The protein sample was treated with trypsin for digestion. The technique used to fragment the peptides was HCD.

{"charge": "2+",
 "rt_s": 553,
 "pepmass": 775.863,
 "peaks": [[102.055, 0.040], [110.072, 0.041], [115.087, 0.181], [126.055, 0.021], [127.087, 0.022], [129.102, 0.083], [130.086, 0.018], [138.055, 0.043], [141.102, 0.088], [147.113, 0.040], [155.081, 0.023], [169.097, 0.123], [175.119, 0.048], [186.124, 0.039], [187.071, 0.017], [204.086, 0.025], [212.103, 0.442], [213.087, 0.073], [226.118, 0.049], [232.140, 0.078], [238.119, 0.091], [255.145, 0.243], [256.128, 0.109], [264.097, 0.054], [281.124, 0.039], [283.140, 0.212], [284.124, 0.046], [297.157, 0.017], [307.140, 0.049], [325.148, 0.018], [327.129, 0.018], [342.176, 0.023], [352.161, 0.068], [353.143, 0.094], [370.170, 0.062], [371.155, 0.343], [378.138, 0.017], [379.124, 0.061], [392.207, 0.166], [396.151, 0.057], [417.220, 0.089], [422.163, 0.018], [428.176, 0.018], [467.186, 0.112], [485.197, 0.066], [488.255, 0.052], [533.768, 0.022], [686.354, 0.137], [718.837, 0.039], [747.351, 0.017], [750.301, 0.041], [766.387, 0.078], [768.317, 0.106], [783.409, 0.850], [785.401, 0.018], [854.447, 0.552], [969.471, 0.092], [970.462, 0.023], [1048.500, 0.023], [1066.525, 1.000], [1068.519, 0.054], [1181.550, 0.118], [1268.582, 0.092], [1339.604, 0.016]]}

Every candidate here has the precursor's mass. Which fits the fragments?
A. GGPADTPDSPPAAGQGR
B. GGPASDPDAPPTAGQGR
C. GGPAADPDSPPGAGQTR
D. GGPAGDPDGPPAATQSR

The answer is B.

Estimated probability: 99%
Peak identities: 127.087 internal GP-CO; 141.102 internal PA-CO; 155.081 internal GP; 169.097 internal PA; 175.119 y(1); 187.071 internal DA; 212.103 b(3); 213.087 internal DP; 226.118 internal GPA; 232.140 y(2); 238.119 internal PAS-H2O; 255.145 a(4); 256.128 internal PAS; 283.140 b(4); 284.124 internal PDA; 342.176 a(5); 352.161 b(5)-H2O; 370.170 b(5); 371.155 internal PASD; 392.207 y(8)(2+); 417.220 y(4); 467.186 b(6)-H2O; 485.197 b(6); 488.255 y(5); 533.768 y(11)(2+); 686.354 y(7); 718.837 y(15)(2+); 747.351 y(16)(2+); 750.301 b(9)-H2O; 766.387 y(8)-NH3; 768.317 b(9); 783.409 y(8); 854.447 y(9); 969.471 y(10); 1066.525 y(11); 1181.550 y(12); 1268.582 y(13)